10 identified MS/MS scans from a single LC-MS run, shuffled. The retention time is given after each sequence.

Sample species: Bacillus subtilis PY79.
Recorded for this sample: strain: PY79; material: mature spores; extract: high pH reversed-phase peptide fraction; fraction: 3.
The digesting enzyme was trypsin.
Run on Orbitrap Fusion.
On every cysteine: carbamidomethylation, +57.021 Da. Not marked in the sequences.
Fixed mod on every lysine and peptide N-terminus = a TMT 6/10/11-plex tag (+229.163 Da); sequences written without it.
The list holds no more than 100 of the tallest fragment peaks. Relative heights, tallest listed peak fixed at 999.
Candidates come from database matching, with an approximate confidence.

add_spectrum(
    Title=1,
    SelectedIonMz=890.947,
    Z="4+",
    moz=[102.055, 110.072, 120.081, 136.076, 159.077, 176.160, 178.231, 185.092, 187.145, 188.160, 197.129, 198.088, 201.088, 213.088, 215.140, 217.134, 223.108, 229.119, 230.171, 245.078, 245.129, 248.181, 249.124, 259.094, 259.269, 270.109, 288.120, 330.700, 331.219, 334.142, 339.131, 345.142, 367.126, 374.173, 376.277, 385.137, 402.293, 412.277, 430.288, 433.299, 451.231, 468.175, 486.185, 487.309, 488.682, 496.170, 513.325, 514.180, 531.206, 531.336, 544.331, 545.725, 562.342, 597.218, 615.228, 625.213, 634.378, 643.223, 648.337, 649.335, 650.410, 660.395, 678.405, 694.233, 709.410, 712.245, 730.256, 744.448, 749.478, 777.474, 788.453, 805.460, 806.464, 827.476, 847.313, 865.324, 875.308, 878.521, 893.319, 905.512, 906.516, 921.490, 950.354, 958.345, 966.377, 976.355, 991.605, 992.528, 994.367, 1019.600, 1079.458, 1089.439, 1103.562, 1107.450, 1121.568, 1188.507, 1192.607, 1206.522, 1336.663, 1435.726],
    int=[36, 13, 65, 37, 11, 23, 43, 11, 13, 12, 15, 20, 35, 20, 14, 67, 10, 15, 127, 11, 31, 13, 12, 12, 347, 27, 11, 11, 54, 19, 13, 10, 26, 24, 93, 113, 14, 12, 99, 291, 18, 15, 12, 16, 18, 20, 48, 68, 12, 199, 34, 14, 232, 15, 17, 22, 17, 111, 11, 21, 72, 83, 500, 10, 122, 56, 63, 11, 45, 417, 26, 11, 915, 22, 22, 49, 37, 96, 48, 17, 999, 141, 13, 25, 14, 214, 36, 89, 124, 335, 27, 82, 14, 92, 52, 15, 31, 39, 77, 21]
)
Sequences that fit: {"TVTFVELPDGDEESYTIVGSAEADPFEGK": 0.99}
Fragment annotation:
- b6, 906.516
- y5, 806.464
- b4, 678.405
- b5, 777.474
- b7, 1019.600
- y2, 433.299
- y3, 562.342
- b3, 531.336
- y6, 921.490
- tag ion, 230.171
- y4, 709.410
- internal PDGD, 385.137
- internal PDGDEE, 643.223
- b2, 430.288
- a6, 878.521
- y1, 376.277
- y7, 992.528
- b4-H2O, 660.395
- y11, 1336.663
- a4, 650.410
- internal PDGDE, 514.180
- internal PF-CO, 217.134
- imm. F, 120.081
- b1, 331.219
- y8, 1121.568
- b3-H2O, 513.325
- a5, 749.478
- imm. Y, 136.076
- a7, 991.605
- imm. E, 102.055
- internal AE, 201.088
- y3-H2O, 544.331
- y9, 1192.607
- internal PF, 245.129
- internal PDG, 270.109
- y5-H2O, 788.453
- internal PFE, 374.173
- y12, 1435.726
- internal PD, 213.088
- internal FEG, 334.142
- internal TI-H2O, 197.129
- internal VE, 229.119
- internal TI, 215.140
- a2, 402.293
- y8-H2O, 1103.562
- internal TI-CO, 187.145
- internal TF, 249.124
- internal EE, 259.094
- b2-H2O, 412.277
- internal PD-CO, 185.092
- internal SAE, 288.120
- internal SA, 159.077
- internal DE, 245.078
- internal GSAE, 345.142
RT (min): 98.8

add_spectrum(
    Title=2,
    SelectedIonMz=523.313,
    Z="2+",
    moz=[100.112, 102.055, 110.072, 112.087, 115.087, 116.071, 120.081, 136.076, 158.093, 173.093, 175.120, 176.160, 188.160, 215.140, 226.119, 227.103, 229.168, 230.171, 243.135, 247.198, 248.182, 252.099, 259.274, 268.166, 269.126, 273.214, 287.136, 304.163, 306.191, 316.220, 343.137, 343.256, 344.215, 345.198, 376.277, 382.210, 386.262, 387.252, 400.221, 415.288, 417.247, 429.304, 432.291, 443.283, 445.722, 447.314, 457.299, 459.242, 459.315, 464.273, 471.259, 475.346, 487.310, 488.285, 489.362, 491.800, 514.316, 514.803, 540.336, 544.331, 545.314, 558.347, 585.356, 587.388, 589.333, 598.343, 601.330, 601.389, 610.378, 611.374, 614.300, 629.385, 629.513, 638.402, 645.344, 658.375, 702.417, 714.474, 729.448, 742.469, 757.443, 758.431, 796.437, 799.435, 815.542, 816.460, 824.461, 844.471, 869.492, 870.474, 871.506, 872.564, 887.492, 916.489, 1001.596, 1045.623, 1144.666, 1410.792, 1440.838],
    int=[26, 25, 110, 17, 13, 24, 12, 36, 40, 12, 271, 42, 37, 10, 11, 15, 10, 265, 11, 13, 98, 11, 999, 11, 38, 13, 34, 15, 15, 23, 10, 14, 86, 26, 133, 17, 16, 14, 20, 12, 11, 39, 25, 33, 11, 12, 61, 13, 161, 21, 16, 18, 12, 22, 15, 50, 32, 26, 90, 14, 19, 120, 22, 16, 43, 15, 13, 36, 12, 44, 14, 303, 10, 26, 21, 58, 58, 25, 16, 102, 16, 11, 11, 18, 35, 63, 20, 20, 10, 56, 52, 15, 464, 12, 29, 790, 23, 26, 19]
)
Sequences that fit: {"NLTAIER": 0.99}
Fragment annotation:
- precursor, 1045.623
- b4, 629.385
- y1, 175.120
- tag ion, 230.171
- b3, 558.347
- b5, 742.469
- b3-H2O, 540.336
- b1, 344.215
- b2, 457.299
- y6, 702.417
- b6, 871.506
- b4-H2O, 611.374
- y5, 589.333
- y1-NH3, 158.093
- a2, 429.304
- a4, 601.389
- y2-NH3, 287.136
- precursor-H2O²⁺, 514.316
- precursor-NH3²⁺, 514.803
- imm. E, 102.055
- a5, 714.474
- a1, 316.220
- y4, 488.285
- y3-NH3, 400.221
- imm. R-NH3, 112.087
- y4-NH3, 471.259
- y2, 304.163
- y3, 417.247
RT (min): 35.8

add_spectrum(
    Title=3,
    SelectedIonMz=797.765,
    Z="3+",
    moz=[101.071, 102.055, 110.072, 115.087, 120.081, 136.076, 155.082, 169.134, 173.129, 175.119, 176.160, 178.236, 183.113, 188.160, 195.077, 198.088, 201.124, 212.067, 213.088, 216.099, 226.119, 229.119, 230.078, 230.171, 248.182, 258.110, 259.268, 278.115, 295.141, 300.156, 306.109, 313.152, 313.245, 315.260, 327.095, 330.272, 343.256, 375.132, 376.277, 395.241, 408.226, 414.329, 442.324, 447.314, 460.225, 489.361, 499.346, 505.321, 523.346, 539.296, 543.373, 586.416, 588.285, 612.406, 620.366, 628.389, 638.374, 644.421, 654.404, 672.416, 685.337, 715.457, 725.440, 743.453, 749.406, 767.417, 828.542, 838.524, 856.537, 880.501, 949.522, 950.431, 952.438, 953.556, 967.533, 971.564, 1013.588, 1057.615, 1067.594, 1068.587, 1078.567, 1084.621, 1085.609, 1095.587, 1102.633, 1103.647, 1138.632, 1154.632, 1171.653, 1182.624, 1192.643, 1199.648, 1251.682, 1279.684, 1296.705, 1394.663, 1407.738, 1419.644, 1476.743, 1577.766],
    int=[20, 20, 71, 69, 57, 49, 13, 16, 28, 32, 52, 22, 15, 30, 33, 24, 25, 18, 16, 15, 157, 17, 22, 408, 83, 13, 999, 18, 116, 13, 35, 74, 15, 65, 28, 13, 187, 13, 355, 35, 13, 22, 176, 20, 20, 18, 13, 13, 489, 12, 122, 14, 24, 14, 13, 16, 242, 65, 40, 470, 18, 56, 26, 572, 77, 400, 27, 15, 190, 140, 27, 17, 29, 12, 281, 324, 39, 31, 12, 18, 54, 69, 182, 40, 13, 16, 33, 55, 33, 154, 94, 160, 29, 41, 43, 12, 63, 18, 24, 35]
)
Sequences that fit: {"LVTEALDNNPQSIEDFK": 0.99}
Fragment annotation:
- b5, 743.453
- y2, 523.346
- b4, 672.416
- tag ion, 230.171
- y4, 767.417
- y1, 376.277
- b7, 971.564
- y6, 967.533
- y3, 638.374
- b6, 856.537
- b1, 343.256
- b8, 1085.609
- b2, 442.324
- b9, 1199.648
- internal PQ, 226.119
- b9-NH3, 1182.624
- y5, 880.501
- b3, 543.373
- internal PQS-H2O, 295.141
- y8, 1192.643
- y4-H2O, 749.406
- internal PQS, 313.152
- a4, 644.421
- a1, 315.260
- b11-NH3, 1407.738
- imm. F, 120.081
- a5, 715.457
- y7-NH3, 1078.567
- b10, 1296.705
- b10-NH3, 1279.684
- b4-H2O, 654.404
- y7, 1095.587
- a9, 1171.653
- a8, 1057.615
- internal VT-CO, 173.129
- a6, 828.542
- y6-H2O, 949.522
- b5-H2O, 725.440
- internal VT, 201.124
- internal QS-H2O, 198.088
- internal DN, 230.078
- a2, 414.329
- imm. E, 102.055
- imm. Q, 101.071
- b8-NH3, 1068.587
- internal LD, 229.119
- b6-H2O, 838.524
- internal VT-H2O, 183.113
- internal QS, 216.099
- y3-H2O, 620.366
- internal ALD, 300.156
- b8-H2O, 1067.594
- y7-H2O²⁺, 539.296
- b7-H2O, 953.556
RT (min): 87.7

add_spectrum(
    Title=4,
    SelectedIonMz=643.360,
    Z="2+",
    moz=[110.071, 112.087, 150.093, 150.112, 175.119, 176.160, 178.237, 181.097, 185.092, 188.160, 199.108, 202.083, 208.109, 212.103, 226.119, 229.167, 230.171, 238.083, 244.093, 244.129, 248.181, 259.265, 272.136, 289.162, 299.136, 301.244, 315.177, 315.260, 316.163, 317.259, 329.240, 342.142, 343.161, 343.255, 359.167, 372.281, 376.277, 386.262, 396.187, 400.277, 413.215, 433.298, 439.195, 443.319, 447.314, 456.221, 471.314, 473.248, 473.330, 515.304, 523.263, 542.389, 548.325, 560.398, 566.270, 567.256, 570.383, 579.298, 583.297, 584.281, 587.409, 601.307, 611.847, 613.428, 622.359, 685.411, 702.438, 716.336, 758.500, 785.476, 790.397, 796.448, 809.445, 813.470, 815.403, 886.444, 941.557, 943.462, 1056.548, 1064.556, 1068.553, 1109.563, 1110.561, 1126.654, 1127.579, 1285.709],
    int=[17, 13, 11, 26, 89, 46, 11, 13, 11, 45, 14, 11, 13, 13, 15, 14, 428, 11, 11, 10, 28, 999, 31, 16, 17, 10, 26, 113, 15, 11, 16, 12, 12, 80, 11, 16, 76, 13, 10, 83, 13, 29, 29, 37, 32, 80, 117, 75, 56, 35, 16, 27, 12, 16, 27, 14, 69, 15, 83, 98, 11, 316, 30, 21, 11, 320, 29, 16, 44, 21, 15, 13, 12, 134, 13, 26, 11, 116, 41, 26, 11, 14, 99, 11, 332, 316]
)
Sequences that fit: {"IGAVDQPSNR": 0.99}
Fragment annotation:
- tag ion, 230.171
- b5, 685.411
- y5, 601.307
- precursor, 1285.709
- b6, 813.470
- b3, 471.314
- y9, 943.462
- a1, 315.260
- y5-NH3, 584.281
- y1, 175.119
- y5-H2O, 583.297
- b2, 400.277
- y4-NH3, 456.221
- b1, 343.255
- y4, 473.248
- b4, 570.383
- a3, 443.319
- y2-NH3, 272.136
- a4, 542.389
- y8, 886.444
- a6, 785.476
- internal PSN, 299.136
- a2, 372.281
- y6, 716.336
- y2, 289.162
- y7, 815.403
- imm. R-NH3, 112.087
- b6-NH3, 796.448
- internal VDQ, 343.161
- y3-NH3, 359.167
RT (min): 27.8

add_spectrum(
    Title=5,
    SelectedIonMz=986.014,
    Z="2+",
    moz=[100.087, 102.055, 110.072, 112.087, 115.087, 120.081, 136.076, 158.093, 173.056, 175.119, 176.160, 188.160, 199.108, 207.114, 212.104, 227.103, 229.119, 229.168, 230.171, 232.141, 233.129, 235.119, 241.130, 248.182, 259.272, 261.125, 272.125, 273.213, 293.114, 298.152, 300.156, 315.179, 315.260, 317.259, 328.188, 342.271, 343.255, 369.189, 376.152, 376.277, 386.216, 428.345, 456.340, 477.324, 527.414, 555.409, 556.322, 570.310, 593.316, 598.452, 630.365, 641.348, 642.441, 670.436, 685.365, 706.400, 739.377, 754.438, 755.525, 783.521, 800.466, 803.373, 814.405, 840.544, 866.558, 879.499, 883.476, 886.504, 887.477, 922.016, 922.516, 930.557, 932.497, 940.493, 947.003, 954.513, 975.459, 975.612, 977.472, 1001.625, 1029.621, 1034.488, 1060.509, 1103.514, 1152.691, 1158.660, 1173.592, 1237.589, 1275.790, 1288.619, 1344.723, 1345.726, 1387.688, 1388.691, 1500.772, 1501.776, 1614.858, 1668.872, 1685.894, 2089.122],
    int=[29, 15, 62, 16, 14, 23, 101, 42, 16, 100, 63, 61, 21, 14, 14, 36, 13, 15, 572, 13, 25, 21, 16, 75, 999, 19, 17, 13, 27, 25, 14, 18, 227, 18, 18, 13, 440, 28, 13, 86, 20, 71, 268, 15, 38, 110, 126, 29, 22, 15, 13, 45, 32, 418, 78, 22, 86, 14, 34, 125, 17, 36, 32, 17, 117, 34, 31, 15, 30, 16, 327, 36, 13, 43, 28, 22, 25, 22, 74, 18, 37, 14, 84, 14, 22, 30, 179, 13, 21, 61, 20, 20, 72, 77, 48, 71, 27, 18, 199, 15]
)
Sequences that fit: {"LIVDLM(ox)YEEGLAGM(ox)R": 0.98}
Fragment annotation:
- tag ion, 230.171
- b1, 343.255
- b4, 670.436
- b2, 456.340
- a1, 315.260
- y6-CH4SO, 556.322
- b5, 783.521
- b6-CH4SO, 866.558
- b3, 555.409
- imm. Y, 136.076
- y1, 175.119
- y7-CH4SO, 685.365
- y9-CH4SO, 977.472
- a2, 428.345
- y1-NH3, 158.093
- a3, 527.414
- b7-CH4SO, 1029.621
- b6, 930.557
- a5, 755.525
- a4, 642.441
- y8-CH4SO, 814.405
- b8-CH4SO, 1158.660
- b10-CH4SO 13C, 1345.726
- b10-CH4SO, 1344.723
- y4-CH4SO, 386.216
- internal IVD, 328.188
- y3-CH4SO, 315.179
- imm. R-NH3, 112.087
- imm. E, 102.055
- internal EGL, 300.156
- y11-CH4SO, 1237.589
- internal DLM(ox), 376.152
RT (min): 91.4

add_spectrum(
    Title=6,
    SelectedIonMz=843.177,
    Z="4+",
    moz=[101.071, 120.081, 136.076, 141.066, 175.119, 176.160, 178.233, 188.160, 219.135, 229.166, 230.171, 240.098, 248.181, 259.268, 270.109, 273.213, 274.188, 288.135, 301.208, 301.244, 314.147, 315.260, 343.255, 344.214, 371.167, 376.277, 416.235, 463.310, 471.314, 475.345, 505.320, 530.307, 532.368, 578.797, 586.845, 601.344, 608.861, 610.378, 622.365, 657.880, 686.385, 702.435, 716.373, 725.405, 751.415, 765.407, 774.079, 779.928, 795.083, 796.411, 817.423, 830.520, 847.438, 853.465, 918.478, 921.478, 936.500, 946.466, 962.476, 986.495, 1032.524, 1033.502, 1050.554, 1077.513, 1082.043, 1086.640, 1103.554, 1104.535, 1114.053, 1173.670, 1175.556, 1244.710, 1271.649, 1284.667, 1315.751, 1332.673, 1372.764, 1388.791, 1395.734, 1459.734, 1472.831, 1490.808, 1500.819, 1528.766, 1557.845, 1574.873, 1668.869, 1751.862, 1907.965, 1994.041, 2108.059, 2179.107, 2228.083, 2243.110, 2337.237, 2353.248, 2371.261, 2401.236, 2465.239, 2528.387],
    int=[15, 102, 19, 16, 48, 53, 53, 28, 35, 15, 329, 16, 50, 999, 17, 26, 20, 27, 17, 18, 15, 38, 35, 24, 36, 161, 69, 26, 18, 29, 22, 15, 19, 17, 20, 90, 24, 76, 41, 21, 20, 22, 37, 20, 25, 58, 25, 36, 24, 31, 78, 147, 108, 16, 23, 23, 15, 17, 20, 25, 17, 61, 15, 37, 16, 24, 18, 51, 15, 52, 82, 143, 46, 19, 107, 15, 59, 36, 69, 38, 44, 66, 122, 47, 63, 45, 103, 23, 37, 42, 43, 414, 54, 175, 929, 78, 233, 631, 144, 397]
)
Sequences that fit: {"KQNQQSAAGQGQFGTEFASETDAQQVR": 0.99}
Fragment annotation:
- b18, 2337.237
- tag ion, 230.171
- imm. F, 120.081
- y5, 601.344
- y7, 817.423
- y9, 1033.502
- y10, 1104.535
- y1, 175.119
- b7²⁺, 622.365
- y6, 716.373
- b8²⁺, 657.880
- b6²⁺, 586.845
- y2, 274.188
- b9²⁺, 686.385
- y8, 946.466
- y4, 530.307
- b14-NH3²⁺, 936.500
- imm. Q, 101.071
RT (min): 66.6

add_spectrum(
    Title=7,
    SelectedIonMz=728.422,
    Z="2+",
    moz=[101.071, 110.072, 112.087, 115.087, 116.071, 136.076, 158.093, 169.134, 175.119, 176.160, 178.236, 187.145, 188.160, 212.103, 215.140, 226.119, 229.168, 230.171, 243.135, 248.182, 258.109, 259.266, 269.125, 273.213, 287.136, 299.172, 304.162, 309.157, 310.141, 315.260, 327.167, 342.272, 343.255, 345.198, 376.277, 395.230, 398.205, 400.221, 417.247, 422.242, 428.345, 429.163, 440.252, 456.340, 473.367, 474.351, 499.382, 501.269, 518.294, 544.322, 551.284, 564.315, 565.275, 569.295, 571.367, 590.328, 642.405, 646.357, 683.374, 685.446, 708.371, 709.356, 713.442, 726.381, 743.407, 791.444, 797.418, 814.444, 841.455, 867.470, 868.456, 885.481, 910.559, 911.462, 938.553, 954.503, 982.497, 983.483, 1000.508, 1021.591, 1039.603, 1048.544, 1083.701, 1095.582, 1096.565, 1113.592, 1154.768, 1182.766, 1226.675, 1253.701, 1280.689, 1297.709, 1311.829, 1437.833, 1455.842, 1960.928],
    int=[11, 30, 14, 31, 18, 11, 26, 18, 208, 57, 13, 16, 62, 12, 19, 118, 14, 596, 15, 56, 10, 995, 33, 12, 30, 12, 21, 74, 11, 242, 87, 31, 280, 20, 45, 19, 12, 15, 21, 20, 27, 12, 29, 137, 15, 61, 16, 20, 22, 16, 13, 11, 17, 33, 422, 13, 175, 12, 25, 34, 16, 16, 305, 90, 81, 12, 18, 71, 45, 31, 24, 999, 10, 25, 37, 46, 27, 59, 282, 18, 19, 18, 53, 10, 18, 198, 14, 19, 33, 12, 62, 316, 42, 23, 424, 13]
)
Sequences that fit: {"ILDAAPQTLER": 0.99}
Fragment annotation:
- y8, 885.481
- tag ion, 230.171
- precursor, 1455.842
- b3, 571.367
- b5, 713.442
- y9, 1000.508
- b1, 343.255
- a1, 315.260
- y1, 175.119
- y10, 1113.592
- b4, 642.405
- b2, 456.340
- internal PQ, 226.119
- y6-NH3, 726.381
- internal PQT, 327.167
- y6, 743.407
- internal PQT-H2O, 309.157
- y7, 814.444
- y9-NH3, 983.483
- b7, 938.553
- a5, 685.446
- internal PQTLE, 569.295
- y8-H2O, 867.470
- y2-NH3, 287.136
- internal PQTL, 440.252
- a2, 428.345
- y9-H2O, 982.497
- y1-NH3, 158.093
- y8-NH3, 868.456
- y4, 518.294
- y2, 304.162
- y3, 417.247
- y4-NH3, 501.269
- internal TL, 215.140
- b8, 1039.603
- b8-H2O, 1021.591
- y10-NH3, 1096.565
- y7-NH3, 797.418
- internal TL-CO, 187.145
- y3-NH3, 400.221
- internal LE, 243.135
- imm. R-NH3, 112.087
- internal APQT, 398.205
- y5, 646.357
- imm. Q, 101.071
- a7, 910.559
- internal DAA, 258.109
- y10-H2O, 1095.582
RT (min): 54.3

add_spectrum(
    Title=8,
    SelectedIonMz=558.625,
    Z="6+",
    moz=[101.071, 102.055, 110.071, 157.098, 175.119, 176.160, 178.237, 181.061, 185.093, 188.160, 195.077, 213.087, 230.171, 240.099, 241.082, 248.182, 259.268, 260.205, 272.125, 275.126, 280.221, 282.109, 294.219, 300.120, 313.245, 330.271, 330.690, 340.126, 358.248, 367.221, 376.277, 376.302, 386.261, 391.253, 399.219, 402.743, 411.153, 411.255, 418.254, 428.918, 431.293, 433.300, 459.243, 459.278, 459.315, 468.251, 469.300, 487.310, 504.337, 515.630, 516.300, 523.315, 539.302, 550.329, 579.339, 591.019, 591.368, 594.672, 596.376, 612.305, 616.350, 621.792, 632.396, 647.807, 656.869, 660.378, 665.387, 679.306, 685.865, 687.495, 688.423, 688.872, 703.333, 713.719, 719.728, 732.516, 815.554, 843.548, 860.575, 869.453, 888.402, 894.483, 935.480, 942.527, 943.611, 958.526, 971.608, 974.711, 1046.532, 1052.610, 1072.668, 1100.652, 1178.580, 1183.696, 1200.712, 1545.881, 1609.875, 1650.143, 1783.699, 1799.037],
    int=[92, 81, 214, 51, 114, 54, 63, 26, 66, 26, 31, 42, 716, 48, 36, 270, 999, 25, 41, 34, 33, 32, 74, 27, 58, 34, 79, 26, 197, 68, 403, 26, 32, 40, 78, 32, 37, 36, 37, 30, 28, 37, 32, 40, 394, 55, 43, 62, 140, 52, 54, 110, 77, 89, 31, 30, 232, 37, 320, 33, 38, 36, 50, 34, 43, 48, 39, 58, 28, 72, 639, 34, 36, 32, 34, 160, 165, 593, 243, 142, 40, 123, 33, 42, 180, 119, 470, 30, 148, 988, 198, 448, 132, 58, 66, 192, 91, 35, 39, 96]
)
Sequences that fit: {"KQQQEM(ox)EKEQNDQSDHHM(ox)K": 0.90}
Fragment annotation:
- tag ion, 230.171
- b3, 843.548
- b4, 971.608
- b5, 1100.652
- y1, 376.277
- y2-CH4SO, 459.315
- y3-CH4SO, 596.376
- imm. H, 110.071
- b2²⁺, 358.248
- a4, 943.611
- a3, 815.554
- y8-CH4SO, 1178.580
- y2, 523.315
- b9-CH4SO, 1799.037
- imm. Q, 101.071
- imm. E, 102.055
- y3²⁺, 330.690
- y4²⁺, 399.219
- b1²⁺, 294.219
- a2, 687.495
- y4-CH4SO²⁺, 367.221
- b6-CH4SO, 1183.696
- y3, 660.378
- internal EKE, 616.350
- y8²⁺, 621.792
- b7²⁺, 688.872
- internal SDH, 340.126
RT (min): 16.1

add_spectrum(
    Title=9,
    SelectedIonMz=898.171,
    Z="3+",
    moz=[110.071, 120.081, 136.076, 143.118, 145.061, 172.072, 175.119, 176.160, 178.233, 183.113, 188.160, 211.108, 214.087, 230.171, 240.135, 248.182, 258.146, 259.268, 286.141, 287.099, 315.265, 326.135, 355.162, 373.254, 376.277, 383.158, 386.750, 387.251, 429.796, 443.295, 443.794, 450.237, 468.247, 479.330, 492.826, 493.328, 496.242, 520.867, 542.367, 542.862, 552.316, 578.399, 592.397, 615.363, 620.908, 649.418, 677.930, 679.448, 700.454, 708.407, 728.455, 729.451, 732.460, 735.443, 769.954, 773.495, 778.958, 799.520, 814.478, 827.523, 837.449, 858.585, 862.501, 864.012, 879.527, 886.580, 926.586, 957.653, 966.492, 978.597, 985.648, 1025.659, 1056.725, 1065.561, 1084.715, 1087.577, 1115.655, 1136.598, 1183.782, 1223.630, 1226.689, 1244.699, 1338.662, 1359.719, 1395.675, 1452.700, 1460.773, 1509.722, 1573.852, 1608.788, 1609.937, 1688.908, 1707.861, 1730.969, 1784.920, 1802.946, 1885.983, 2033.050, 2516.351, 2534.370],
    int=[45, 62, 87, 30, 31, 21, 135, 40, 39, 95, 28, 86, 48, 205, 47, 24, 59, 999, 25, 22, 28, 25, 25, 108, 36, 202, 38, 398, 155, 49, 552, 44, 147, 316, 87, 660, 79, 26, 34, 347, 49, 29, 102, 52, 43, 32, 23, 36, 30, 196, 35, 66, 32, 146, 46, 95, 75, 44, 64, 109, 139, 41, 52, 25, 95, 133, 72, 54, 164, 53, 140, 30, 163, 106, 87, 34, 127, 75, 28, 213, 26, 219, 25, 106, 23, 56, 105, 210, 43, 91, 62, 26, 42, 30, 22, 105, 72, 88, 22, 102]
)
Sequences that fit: {"GKELVVVGGGDSAVEEGVYLTR": 0.99}
Fragment annotation:
- b5²⁺, 493.328
- b4²⁺, 443.794
- b3²⁺, 387.251
- b6²⁺, 542.862
- y11, 1223.630
- y15, 1509.722
- tag ion, 230.171
- y6, 708.407
- y8, 966.492
- a6, 1056.725
- b11²⁺, 735.443
- b5, 985.648
- y7, 837.449
- y1, 175.119
- b4, 886.580
- y9, 1065.561
- b7²⁺, 592.397
- b3, 773.495
- y16, 1608.788
- b6, 1084.715
- imm. Y, 136.076
- y10, 1136.598
- b12²⁺, 778.958
- b13²⁺, 814.478
- b13-H2O, 1609.937
- internal SAV, 258.146
- y14, 1452.700
- a5, 957.653
- y4, 552.316
- internal SAV-H2O, 240.135
- b12-H2O²⁺, 769.954
- b8²⁺, 620.908
- y17, 1707.861
- a4, 858.585
- b9²⁺, 649.418
- b7, 1183.782
- b14²⁺, 864.012
- internal EGV, 286.141
- y12, 1338.662
- y13, 1395.675
- b10²⁺, 677.930
- internal GGGD, 287.099
- internal GGG, 172.072
RT (min): 81.2

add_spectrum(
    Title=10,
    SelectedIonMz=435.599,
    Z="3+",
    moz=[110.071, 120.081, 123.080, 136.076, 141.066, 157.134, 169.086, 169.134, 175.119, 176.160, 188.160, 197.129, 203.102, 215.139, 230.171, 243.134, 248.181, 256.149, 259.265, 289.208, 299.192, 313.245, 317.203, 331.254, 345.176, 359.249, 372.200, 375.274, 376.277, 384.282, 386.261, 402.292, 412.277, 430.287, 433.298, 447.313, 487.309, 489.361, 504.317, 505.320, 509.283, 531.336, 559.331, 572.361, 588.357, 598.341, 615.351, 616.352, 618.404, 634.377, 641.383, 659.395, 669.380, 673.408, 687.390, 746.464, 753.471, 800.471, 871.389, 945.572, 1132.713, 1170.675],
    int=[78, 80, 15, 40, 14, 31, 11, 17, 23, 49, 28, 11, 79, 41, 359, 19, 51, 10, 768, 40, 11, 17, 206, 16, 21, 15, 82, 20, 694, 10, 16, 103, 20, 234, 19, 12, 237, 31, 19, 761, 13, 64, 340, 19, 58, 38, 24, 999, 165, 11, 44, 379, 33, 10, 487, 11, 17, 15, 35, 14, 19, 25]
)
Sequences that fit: {"SIEGALEK": 0.99}
Fragment annotation:
- b4, 616.352
- y2, 505.320
- y1, 376.277
- b5, 687.390
- a5, 659.395
- tag ion, 230.171
- b3, 559.331
- y2-H2O, 487.309
- b2, 430.287
- b1, 317.203
- y3, 618.404
- a2, 402.292
- a3, 531.336
- a4, 588.357
- internal IE-CO, 215.139
- a1, 289.208
- b4-H2O, 598.341
- b5-H2O, 669.380
- b2-H2O, 412.277
- internal IE, 243.134
- b6, 800.471
- y1-NH3, 359.249
- y5, 746.464
RT (min): 50.0